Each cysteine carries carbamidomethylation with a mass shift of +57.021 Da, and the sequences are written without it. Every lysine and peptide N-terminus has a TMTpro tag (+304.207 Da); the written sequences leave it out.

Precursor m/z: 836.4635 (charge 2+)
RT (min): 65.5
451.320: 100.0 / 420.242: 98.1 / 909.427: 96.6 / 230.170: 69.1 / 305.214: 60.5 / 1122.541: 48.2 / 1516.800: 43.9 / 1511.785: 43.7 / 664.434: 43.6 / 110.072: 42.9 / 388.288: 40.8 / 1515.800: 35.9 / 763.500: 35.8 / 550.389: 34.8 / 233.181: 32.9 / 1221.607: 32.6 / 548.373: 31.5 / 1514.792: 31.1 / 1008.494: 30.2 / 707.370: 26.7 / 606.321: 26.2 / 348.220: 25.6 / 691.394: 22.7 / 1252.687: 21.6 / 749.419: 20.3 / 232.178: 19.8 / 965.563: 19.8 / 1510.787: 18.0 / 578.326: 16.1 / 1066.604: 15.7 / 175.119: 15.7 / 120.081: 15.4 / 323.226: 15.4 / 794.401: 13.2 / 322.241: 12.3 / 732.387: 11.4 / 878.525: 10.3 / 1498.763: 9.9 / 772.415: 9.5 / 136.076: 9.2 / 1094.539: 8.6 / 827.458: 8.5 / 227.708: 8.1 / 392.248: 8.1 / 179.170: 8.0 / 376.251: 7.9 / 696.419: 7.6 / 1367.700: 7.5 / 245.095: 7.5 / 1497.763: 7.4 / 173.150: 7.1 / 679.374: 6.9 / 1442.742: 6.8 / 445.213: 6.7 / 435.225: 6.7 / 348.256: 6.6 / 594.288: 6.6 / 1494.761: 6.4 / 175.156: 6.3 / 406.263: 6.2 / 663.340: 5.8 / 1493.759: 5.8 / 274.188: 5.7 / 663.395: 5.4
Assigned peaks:
- y1, 451.32
- b1, 420.24
- b5, 909.43
- cleaved tag, 305.21
- b7, 1122.54
- y3, 664.43
- y4, 763.50
- y2, 550.39
- b8, 1221.61
- b6, 1008.49
- b3, 707.37
- b2, 606.32
- y8, 1252.69
- y6, 965.56
- a2, 578.33
- y7, 1066.60
- b4, 794.40
- y5, 878.53
- a7, 1094.54
- p-H2O++, 827.46
- a1, 392.25
- a3, 679.37
Best candidate: DWTSDVNVK - 0.99
Error: -0.0 ppm | Explained intensity: 52% | Source protein: 182 kDa tankyrase-1-binding protein (TNKS1BP1, Q9C0C2) | Location: 1226-1234 | Observed mass: 1670.912 Da | Order not shown by the fragments: none

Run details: Sample conditions: organism: Homo sapiens; influenza A virus; strain: A549; material: cells; fraction: F14. Proteolysis: trypsin. Precursor fragmentation: HCD.